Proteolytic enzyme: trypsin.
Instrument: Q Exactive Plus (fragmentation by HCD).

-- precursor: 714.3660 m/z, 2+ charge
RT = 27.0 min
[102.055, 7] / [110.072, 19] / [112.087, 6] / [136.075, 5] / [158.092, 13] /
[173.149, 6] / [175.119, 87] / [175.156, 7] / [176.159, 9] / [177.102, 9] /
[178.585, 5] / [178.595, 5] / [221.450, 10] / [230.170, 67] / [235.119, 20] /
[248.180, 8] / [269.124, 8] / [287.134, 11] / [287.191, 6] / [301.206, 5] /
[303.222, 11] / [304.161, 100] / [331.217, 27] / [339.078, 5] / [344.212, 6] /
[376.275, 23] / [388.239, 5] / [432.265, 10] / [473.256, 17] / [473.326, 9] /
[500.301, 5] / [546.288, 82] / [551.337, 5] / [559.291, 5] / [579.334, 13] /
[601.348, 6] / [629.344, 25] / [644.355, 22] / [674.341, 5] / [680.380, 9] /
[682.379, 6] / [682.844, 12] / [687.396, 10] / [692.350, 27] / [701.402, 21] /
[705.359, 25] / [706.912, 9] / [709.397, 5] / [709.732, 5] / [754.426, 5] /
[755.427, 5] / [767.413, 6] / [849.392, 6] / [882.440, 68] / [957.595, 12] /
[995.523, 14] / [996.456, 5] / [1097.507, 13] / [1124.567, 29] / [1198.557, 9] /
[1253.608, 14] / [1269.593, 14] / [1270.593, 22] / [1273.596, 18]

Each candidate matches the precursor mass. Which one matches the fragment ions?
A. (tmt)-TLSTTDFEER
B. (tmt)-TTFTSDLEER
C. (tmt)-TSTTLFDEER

B
Matches (b and y ions) = 7 for A, 15 for B and 7 for C.

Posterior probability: 0.99
Peak labels: 102.055 immonium E; 112.087 immonium R-17; 158.092 y1-17; 175.119 y1; 230.170 intact tag; 287.134 y2-17; 303.222 a1; 304.161 y2; 331.217 b1; 432.265 b2; 546.288 y4; 551.337 a3; 579.334 b3; 680.380 b4; 705.359 parent-18^2+; 767.413 b5; 849.392 y7; 882.440 b6; 995.523 b7; 996.456 y8; 1097.507 y9; 1124.567 b8; 1253.608 b9